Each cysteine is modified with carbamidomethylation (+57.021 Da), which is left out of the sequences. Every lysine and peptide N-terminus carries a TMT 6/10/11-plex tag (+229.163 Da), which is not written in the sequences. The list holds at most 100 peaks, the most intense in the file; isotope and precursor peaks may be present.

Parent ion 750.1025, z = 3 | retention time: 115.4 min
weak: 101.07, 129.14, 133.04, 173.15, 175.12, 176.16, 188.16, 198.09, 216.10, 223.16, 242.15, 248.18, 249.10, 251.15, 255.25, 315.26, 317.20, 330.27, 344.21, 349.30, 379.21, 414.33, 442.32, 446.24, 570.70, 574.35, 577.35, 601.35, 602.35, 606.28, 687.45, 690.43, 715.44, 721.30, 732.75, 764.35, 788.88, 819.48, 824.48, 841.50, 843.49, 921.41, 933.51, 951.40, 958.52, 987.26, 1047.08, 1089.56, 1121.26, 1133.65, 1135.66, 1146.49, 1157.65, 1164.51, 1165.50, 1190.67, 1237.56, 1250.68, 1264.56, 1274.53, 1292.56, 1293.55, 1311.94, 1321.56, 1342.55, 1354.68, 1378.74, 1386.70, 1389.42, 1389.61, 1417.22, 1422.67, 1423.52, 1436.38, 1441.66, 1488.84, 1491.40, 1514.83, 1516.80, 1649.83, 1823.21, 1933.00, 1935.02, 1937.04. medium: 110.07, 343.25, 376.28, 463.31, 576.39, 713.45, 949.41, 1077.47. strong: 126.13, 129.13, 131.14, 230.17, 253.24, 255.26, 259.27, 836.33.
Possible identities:
* LVCLQDKNELNSK - very strong
Formula: C89[13C]12H173N22[15N]3O29S
Calculated mass: 2247.2865 Da
Intensity explained: 39%
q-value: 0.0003
Neutral mass: 2247.286 Da
Order taken from the database: none
Fragment ions: imm(Q) (101.07); tag reporter (126.13); tag reporter (129.13); tag reporter (129.14); tag reporter (131.14); imm(C(cam)) (133.04); tag ion (230.17); a(1) (315.26); b(1) (343.25); y(1) (376.28); a(2) (414.33); b(2) (442.32); y(2) (463.31); a(3) (574.35); y(3) (577.35); b(3) (602.35); y(4) (690.43); b(4) (715.44); y(5) (819.48); b(5) (843.49); y(6) (933.51); b(6) (958.52)
Likely also present: SECDDLQSQLQHISK, charge 3, m/z 749.39; its peaks: b(2) (446.24); y(3) (576.39); b(3) (606.28); y(4) (713.45); b(4) (721.30); b(5) (836.33); y(5) (841.50); b(6) (949.41); b(7) (1077.47); b(9) (1292.56)

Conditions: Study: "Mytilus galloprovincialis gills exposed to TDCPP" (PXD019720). Organism of origin: Mytilus galloprovincialis. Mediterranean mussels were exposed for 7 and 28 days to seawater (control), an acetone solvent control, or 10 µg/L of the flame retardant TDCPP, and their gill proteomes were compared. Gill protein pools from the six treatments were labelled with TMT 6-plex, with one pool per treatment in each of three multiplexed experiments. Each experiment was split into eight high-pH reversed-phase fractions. Recorded for this sample: run type: fraction series; material: gills; mixed conditions: control, solvent control (acetone) and TDCPP 10 µg/L at 7 and 28 days; extract: high pH reversed-phase peptide fraction; fraction: fraction 6. Proteolysis was carried out with trypsin. The experiment used LTQ Orbitrap Elite as its mass spectrometer.